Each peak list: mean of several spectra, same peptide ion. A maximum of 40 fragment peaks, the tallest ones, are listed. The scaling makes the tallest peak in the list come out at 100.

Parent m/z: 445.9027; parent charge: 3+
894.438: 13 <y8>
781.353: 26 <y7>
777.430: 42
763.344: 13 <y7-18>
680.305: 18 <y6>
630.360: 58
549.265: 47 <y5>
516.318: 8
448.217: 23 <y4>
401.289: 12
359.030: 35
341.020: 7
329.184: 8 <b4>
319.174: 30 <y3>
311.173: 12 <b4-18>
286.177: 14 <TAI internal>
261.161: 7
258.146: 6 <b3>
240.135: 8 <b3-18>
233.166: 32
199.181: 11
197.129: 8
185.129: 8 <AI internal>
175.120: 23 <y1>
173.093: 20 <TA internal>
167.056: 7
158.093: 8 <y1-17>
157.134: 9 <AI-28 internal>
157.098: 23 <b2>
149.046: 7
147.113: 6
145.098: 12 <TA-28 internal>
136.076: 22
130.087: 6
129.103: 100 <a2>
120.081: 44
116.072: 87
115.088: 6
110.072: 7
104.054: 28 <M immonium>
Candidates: {"GVTAIITMTESGR": "99%"}
Modifications: none | Molecular formula: C55H98N16O20S | Cleavages seen: 10 of 12 | Protein match: Pyruvate kinase II (pykA, P21599) | Position in protein: 378-390 | Order not shown by the fragments: G1-V2, S11-G12

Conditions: In terms of species, the sample is from Escherichia coli. The data were collected using HCD fragmentation.